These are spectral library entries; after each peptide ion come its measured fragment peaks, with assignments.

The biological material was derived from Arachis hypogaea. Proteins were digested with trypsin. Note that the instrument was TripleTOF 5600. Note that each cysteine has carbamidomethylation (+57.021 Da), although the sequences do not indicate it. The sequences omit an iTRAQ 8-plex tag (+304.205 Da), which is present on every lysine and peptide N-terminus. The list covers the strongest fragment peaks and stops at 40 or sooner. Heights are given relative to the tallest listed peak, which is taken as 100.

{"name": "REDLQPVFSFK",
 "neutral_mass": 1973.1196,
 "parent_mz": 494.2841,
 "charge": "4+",
 "m_z": [110.071, 130.064, 136.078, 138.038, 140.057, 141.097, 143.104, 145.107, 147.113, 159.095, 169.136, 175.124, 201.184, 203.184, 207.114, 219.196, 304.221, 305.209, 305.211, 353.194, 399.211, 416.224, 434.256, 436.258, 451.312, 452.281, 531.246, 553.330, 598.387, 628.303, 633.411, 721.407, 739.434, 755.350, 818.474, 835.496, 918.513, 945.551, 946.508, 1142.644],
 "y": [34.6, 16.2, 38.2, 21.6, 16.3, 27.3, 19.8, 21.8, 21.7, 19.9, 20.8, 21.8, 71.0, 20.4, 18.0, 27.7, 16.2, 34.5, 23.4, 58.3, 17.0, 27.3, 25.4, 26.9, 100.0, 16.3, 18.4, 28.7, 21.7, 35.1, 18.5, 30.7, 26.0, 18.1, 20.8, 32.6, 34.4, 34.7, 67.3, 21.6],
 "annotation": ["", "", "", "", "", "", "", "", "", "", "", "", "", "", "", "", "", "", "cleaved tag", "b3^2", "", "", "", "", "y1", "", "", "", "y2", "", "", "", "", "", "b4", "", "", "", "b5", "b7"]}
ID confidence: 99%

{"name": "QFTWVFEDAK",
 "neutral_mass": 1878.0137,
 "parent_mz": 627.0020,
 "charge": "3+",
 "m_z": [130.067, 132.081, 136.079, 141.098, 143.103, 145.105, 159.094, 187.089, 201.184, 203.187, 219.193, 221.198, 277.121, 305.214, 405.269, 433.267, 451.308, 451.326, 522.349, 532.326, 552.340, 580.319, 580.348, 637.351, 637.386, 663.353, 663.368, 663.387, 681.360, 681.377, 681.392, 766.429, 793.427, 793.456, 839.479, 849.443, 849.454, 867.454, 867.492, 913.498],
 "y": [25.0, 11.4, 16.9, 13.2, 17.7, 18.6, 78.1, 11.8, 49.5, 22.8, 22.5, 11.9, 12.2, 12.7, 12.3, 100.0, 50.9, 20.6, 29.6, 16.9, 15.6, 18.6, 26.6, 26.0, 34.7, 17.9, 20.4, 30.9, 25.7, 26.0, 40.6, 12.7, 11.4, 12.3, 11.4, 13.9, 16.5, 33.0, 12.3, 16.6],
 "annotation": ["", "", "", "", "", "", "immonium W", "", "", "", "", "", "internal-FE", "cleaved tag", "a1", "b1", "", "y1", "y2", "", "a2", "", "b2", "", "y3", "", "b3-H2O", "", "", "", "b3", "y4", "", "", "a4", "", "b4-H2O", "b4", "", "y5"]}
ID confidence: 99%

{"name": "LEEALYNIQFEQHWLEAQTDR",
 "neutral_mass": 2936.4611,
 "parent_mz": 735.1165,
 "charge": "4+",
 "m_z": [110.072, 136.077, 141.098, 145.102, 147.108, 159.094, 175.122, 200.142, 201.183, 219.196, 231.109, 241.086, 255.090, 259.093, 278.116, 305.206, 305.224, 324.155, 391.201, 418.288, 418.308, 451.315, 519.254, 547.339, 590.291, 648.396, 676.374, 676.413, 716.406, 719.344, 747.408, 747.435, 747.462, 832.416, 832.446, 860.491, 860.517, 1018.479, 1018.529, 1155.538],
 "y": [24.2, 87.2, 11.4, 12.4, 11.2, 24.8, 36.1, 15.9, 24.8, 21.2, 13.0, 11.3, 14.4, 12.4, 15.4, 17.1, 12.3, 13.1, 16.5, 56.2, 33.9, 24.5, 13.5, 48.5, 24.8, 15.9, 100.0, 21.1, 11.8, 22.6, 77.6, 36.2, 13.6, 38.9, 19.4, 36.6, 16.0, 33.7, 24.3, 22.4],
 "annotation": ["immonium H", "immonium Y", "", "", "", "immonium W", "y1", "", "", "", "", "", "", "internal-EE", "internal-YN", "", "", "", "y3", "", "", "", "y4", "b2", "y5", "a3", "b3", "", "", "y6", "b4", "", "", "y7", "", "b5", "", "y8", "", "y9"]}
ID confidence: 99%

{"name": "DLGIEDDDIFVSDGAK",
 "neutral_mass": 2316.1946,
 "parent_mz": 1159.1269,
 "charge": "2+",
 "m_z": [143.102, 145.098, 145.108, 201.184, 219.194, 221.194, 305.209, 420.236, 451.313, 451.338, 533.313, 579.359, 579.377, 579.393, 590.343, 675.431, 703.414, 703.449, 737.501, 781.404, 781.426, 781.454, 832.481, 947.492, 947.528, 965.618, 1027.534, 1027.569, 1062.527, 1140.677, 1150.071, 1150.128, 1177.526, 1177.576, 1290.611, 1290.643, 1290.666, 1370.718, 1437.702, 1754.036],
 "y": [19.9, 12.3, 12.2, 34.4, 38.6, 14.1, 14.1, 100.0, 57.8, 18.0, 26.4, 43.1, 37.9, 19.7, 27.2, 11.8, 13.2, 12.1, 10.3, 11.3, 23.0, 14.6, 16.9, 30.0, 13.8, 11.8, 10.8, 15.9, 11.3, 12.2, 11.3, 13.7, 37.7, 30.3, 11.9, 12.7, 15.9, 20.7, 18.4, 10.5],
 "annotation": ["", "", "", "", "", "", "cleaved tag", "b1", "y1", "", "b2", "", "y3", "", "b3", "", "", "", "", "", "y5", "", "b5", "b6", "", "", "", "y7", "b7", "y8", "", "", "", "b8", "", "b9", "", "y10", "b10", ""]}
ID confidence: 99%

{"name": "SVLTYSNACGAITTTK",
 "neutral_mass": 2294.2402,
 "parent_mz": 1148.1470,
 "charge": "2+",
 "m_z": [141.100, 163.114, 201.185, 219.194, 305.208, 326.162, 372.166, 373.223, 392.241, 404.266, 416.169, 434.252, 435.267, 450.317, 451.315, 473.279, 491.320, 523.265, 535.318, 552.368, 604.386, 619.273, 643.357, 650.348, 653.239, 684.873, 705.426, 754.468, 775.413, 814.435, 868.513, 891.459, 938.485, 938.597, 1069.591, 1103.665, 1139.124, 1139.614, 1428.721, 1450.727],
 "y": [27.1, 27.1, 25.0, 58.9, 25.3, 16.7, 18.8, 63.5, 49.8, 16.6, 24.9, 16.6, 16.6, 16.7, 33.6, 16.6, 18.8, 25.5, 25.3, 16.6, 33.3, 18.8, 16.7, 16.6, 18.8, 16.7, 77.4, 75.2, 18.8, 27.2, 33.2, 24.9, 25.0, 19.0, 24.9, 27.3, 60.3, 100.0, 35.4, 27.1],
 "annotation": ["", "", "", "", "", "", "", "", "b1", "", "", "", "", "", "y1", "", "b2", "", "", "y2", "b3", "", "", "", "", "", "", "y4", "", "", "b5", "", "", "y6", "b7", "", "parent-H2O^2", "parent-NH3^2", "b11", ""]}
ID confidence: 99%